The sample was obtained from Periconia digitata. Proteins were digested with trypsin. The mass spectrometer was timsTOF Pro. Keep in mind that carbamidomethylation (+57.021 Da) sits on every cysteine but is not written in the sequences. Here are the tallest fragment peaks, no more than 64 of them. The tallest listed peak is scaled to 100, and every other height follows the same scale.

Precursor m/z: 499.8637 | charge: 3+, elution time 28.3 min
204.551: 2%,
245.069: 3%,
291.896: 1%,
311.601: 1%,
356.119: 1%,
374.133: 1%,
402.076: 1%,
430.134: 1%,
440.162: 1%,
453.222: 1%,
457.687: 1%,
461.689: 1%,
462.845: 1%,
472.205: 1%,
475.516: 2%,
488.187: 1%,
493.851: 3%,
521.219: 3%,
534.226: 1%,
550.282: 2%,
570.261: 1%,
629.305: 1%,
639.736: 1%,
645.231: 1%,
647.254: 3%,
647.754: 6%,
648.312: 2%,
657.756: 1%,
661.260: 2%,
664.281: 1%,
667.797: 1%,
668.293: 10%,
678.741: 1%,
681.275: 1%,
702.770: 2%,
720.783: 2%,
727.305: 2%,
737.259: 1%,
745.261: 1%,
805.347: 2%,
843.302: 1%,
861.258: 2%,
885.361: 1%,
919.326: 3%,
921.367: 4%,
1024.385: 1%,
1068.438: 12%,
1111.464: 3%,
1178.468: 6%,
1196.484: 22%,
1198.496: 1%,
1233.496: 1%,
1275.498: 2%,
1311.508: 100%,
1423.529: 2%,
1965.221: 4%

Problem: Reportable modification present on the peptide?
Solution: No, none to report.

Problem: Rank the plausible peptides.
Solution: GEDEFDHFCWR (prob. 0.99)

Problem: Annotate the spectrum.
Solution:
  521.22 y3
  534.23 y7 2+
  647.25 y9-H2O 2+
  647.75 y9-NH3 2+
  668.29 y4
  720.78 y10 2+
  805.35 y5
  1178.47 y8-H2O
  1196.48 y8
  1311.51 y9
  1423.53 y10-NH3

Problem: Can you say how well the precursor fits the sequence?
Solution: Calculated m/z 499.8666 implies an error of -5.8 ppm.

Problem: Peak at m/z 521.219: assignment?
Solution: The peak at m/z 521.219 comes from y3, that is, the last 3 residues (CWR), charge 1+.

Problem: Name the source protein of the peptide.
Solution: Pru domain-containing protein (PDIGIT_LOCUS1942, A0A9W4U5U0), residues 39 to 49.

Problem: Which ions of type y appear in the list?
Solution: y3, y4, y5, y7, y8, y9 and y10.